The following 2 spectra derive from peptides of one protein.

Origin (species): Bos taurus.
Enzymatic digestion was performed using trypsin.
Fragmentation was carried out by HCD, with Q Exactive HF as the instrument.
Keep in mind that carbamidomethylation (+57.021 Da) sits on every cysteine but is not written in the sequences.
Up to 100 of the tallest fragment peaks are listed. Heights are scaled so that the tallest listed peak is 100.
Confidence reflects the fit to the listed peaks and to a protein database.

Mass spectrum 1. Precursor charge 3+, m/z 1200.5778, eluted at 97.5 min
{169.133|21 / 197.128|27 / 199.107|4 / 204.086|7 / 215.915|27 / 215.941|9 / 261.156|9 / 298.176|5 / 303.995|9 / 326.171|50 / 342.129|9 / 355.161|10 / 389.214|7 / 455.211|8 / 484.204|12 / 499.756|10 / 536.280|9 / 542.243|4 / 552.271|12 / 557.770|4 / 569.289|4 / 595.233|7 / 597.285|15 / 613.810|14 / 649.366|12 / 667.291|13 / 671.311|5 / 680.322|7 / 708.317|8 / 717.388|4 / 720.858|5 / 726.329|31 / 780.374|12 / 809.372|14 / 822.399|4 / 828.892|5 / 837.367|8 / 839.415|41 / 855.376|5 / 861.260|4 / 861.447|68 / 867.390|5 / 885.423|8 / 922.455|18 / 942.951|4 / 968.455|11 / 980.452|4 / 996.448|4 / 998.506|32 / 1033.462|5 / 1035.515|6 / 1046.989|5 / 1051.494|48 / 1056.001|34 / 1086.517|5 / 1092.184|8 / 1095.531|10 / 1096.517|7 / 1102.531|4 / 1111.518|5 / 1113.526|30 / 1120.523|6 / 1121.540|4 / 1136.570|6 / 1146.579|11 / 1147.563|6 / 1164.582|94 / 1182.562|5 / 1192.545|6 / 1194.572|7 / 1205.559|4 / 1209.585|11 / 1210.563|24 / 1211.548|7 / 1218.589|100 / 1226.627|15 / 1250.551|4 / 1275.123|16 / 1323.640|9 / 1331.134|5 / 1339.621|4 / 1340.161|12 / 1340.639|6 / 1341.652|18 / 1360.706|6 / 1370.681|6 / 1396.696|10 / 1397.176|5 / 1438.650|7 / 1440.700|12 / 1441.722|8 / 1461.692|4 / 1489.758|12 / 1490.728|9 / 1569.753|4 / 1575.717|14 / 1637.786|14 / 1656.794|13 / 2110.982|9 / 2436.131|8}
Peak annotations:
m/z 261.156: y2
m/z 389.214: y3
m/z 536.280: y4
m/z 649.366: y5
m/z 861.447: y7
m/z 998.506: y8
m/z 499.756: y8++
m/z 1113.526: y9
m/z 1226.627: y10
m/z 613.810: y10++
m/z 1341.652: y11
m/z 1440.700: y12
m/z 720.858: y12++
m/z 1569.753: y13
m/z 1656.794: y14
m/z 828.892: y14++
m/z 885.423: y15++
m/z 942.951: y16++
m/z 2110.982: y18
m/z 1056.001: y18++
m/z 1120.523: y19++
m/z 2436.131: y21
m/z 1218.589: y21++
m/z 1275.123: y22++
m/z 1339.621: y23++
m/z 1637.786: y28++
m/z 197.128: b2
m/z 326.171: b3
m/z 552.271: b5
m/z 680.322: b6
m/z 809.372: b7
m/z 922.455: b8
m/z 1051.494: b9
m/z 1164.582: b10
m/z 1360.706: b12
m/z 1489.758: b13
m/z 1095.531: y9-H2O
m/z 1096.517: y9-NH3
m/z 1209.585: y10-NH3
m/z 1323.640: y11-H2O
m/z 1046.989: y18-H2O++
m/z 1111.518: y19-H2O++
m/z 1331.134: y23-NH3++
m/z 1146.579: b10-H2O
m/z 1147.563: b10-NH3
m/z 169.133: a2
m/z 298.176: a3
m/z 1194.572: parent-H2O+++
m/z 342.129: internal-PED
m/z 355.161: internal-PEQ
m/z 455.211: internal-VEPE
m/z 484.204: internal-EPEQ
m/z 542.243: internal-PEDIS
m/z 597.285: internal-PEQEL
m/z 667.291: internal-PVEPED
m/z 726.329: internal-PEQELE
Peptide call: PVEPEQELEIPVEPEDISEVDLDHPDLFQNK (confident)

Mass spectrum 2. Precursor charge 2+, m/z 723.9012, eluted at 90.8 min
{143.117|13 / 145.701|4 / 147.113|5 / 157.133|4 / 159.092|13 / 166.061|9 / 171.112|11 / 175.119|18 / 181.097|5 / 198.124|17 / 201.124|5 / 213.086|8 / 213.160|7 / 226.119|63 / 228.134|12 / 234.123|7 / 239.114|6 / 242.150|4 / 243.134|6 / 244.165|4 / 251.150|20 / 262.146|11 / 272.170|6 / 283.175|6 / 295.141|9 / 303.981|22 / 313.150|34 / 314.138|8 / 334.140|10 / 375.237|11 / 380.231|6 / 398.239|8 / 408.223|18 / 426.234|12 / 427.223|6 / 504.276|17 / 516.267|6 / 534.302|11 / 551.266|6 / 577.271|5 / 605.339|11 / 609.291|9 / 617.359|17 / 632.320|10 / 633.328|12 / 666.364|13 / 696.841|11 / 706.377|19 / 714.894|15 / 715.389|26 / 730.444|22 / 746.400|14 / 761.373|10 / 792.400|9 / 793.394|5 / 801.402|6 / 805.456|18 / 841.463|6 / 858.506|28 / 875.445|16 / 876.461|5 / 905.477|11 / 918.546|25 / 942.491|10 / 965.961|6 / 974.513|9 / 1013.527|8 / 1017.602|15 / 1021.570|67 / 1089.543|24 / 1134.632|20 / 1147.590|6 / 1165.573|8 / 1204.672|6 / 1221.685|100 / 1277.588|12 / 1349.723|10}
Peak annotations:
m/z 175.119: y1
m/z 262.146: y2
m/z 375.237: y3
m/z 504.276: y4
m/z 617.359: y5
m/z 730.444: y6
m/z 858.506: y7
m/z 1021.570: y8
m/z 1134.632: y9
m/z 1221.685: y10
m/z 1349.723: y11
m/z 226.119: b2
m/z 313.150: b3
m/z 426.234: b4
m/z 841.463: y7-NH3
m/z 1204.672: y10-NH3
m/z 666.364: y11-H2O++
m/z 295.141: b3-H2O
m/z 408.223: b4-H2O
m/z 198.124: a2
m/z 398.239: a4
m/z 714.894: parent-H2O++
m/z 715.389: parent-NH3++
m/z 201.124: internal-SI
m/z 242.150: internal-QL
m/z 243.134: internal-IE
Peptide call: PQSIYQLIEISR (confident)

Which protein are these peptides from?
Secretogranin-2 (SCG2, P20616).

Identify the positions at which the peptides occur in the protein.
PQSIYQLIEISR (344-355), PVEPEQELEIPVEPEDISEVDLDHPDLFQNK (374-404).

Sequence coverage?
They cover 7% of the protein, 43 of its 613 residues.